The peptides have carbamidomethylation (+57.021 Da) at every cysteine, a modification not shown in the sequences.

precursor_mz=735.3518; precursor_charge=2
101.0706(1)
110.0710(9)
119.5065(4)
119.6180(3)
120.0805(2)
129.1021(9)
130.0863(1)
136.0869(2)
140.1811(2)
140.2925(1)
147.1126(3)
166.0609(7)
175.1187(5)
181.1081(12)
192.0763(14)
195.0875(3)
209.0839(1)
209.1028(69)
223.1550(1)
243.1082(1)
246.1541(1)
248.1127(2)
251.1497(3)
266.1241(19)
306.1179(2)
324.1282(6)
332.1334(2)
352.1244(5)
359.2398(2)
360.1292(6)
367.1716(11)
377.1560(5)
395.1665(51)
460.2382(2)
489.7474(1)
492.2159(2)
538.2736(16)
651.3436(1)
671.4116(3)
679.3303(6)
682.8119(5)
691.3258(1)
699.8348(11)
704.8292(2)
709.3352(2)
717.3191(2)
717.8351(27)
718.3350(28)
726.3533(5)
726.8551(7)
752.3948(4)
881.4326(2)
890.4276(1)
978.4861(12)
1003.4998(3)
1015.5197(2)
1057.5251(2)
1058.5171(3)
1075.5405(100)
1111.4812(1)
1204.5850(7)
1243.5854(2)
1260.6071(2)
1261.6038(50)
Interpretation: AHGEPPETYEIAR
Estimated probability: 0.99
Modifications: none; Theoretical neutral mass: 1468.6947 Da; Precursor mass error: -3.8 ppm; Bonds covered: 11 of 12; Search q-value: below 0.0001; Protein's organism: Bacteroides intestinalis
Peak identities: 110.0710 is immonium H | 175.1187 is y1 | 181.1081 is a2 | 195.0875 is int HG | 209.1028 is b2 | 246.1541 is y2 | 248.1127 is b3-H2O | 266.1241 is b3 | 306.1179 is int HGE-H2O | 324.1282 is int HGE | 359.2398 is y3 | 367.1716 is a4 | 377.1560 is b4-H2O | 395.1665 is b4 | 489.7474 is y8(2+) | 492.2159 is b5 | 538.2736 is y9(2+) | 651.3436 is y5 | 691.3258 is y12-NH3(2+) | 699.8348 is y12(2+) | 726.3533 is p-H2O(2+) | 726.8551 is p-H2O(2+) M+1 | 752.3948 is y6 | 881.4326 is y7 | 978.4861 is y8 | 1057.5251 is y9-H2O | 1058.5171 is y9-NH3 | 1075.5405 is y9 | 1204.5850 is y10 | 1243.5854 is y11-H2O | 1261.6038 is y11

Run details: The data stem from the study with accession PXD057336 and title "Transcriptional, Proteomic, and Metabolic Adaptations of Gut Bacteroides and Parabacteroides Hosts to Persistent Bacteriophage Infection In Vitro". The peptides result from digestion with trypsin. Precursors were fragmented using HCD; instrument: Orbitrap Exploris 480.